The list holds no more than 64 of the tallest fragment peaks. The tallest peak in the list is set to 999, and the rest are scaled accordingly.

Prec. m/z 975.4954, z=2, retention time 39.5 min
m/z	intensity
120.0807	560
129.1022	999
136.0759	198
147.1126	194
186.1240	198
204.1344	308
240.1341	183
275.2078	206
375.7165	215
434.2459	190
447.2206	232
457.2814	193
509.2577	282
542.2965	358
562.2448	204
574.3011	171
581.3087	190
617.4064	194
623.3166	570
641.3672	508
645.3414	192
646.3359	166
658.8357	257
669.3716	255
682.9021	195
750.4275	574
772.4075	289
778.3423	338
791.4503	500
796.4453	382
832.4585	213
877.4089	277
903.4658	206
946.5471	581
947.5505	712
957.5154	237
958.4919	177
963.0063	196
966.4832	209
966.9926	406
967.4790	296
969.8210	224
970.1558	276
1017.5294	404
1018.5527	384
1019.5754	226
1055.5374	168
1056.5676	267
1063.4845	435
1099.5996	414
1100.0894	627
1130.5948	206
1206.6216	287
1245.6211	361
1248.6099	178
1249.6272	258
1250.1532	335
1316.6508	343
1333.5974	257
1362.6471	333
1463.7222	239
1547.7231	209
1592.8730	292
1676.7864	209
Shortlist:
1. GCYFDLRSIYDTIQKK - 90%
Calculated mass: 1948.9717 Da | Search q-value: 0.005 | Source protein: Alanine--glyoxylate transaminase (Amuc_0703, B2UQ05) | Neutral mass: 1948.976 Da
Identified fragments:
120.0807	560	immonium F
129.1022	999	y1-H2O
136.0759	198	immonium Y
147.1126	194	y1
186.1240	198	n/a
204.1344	308	n/a
240.1341	183	n/a
275.2078	206	y2
375.7165	215	n/a
434.2459	190	n/a
447.2206	232	n/a
457.2814	193	n/a
509.2577	282	n/a
542.2965	358	n/a
562.2448	204	n/a
574.3011	171	n/a
581.3087	190	n/a
617.4064	194	y5
623.3166	570	n/a
641.3672	508	n/a
645.3414	192	n/a
646.3359	166	n/a
658.8357	257	n/a
669.3716	255	n/a
682.9021	195	y11^2
750.4275	574	n/a
772.4075	289	n/a
778.3423	338	n/a
791.4503	500	n/a
796.4453	382	n/a
832.4585	213	n/a
877.4089	277	n/a
903.4658	206	n/a
946.5471	581	n/a
947.5505	712	n/a
957.5154	237	n/a
958.4919	177	n/a
963.0063	196	n/a
966.4832	209	precursor-H2O^2
966.9926	406	precursor-NH3^2
967.4790	296	n/a
969.8210	224	n/a
970.1558	276	n/a
1017.5294	404	n/a
1018.5527	384	n/a
1019.5754	226	n/a
1055.5374	168	n/a
1056.5676	267	n/a
1063.4845	435	n/a
1099.5996	414	n/a
1100.0894	627	n/a
1130.5948	206	n/a
1206.6216	287	n/a
1245.6211	361	n/a
1248.6099	178	n/a
1249.6272	258	n/a
1250.1532	335	n/a
1316.6508	343	n/a
1333.5974	257	b11
1362.6471	333	n/a
1463.7222	239	n/a
1547.7231	209	b13
1592.8730	292	n/a
1676.7864	209	n/a

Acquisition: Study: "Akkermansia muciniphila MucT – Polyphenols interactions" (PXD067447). The sample was obtained from Akkermansia muciniphila ATCC BAA-835. The sample: strain: MucT (ATCC BAA-835); material: cells; medium: basal medium; treatment: vehicle control; time: 12 h. Digested with trypsin. Spectra from Orbitrap Exploris 480, fragmentation method HCD.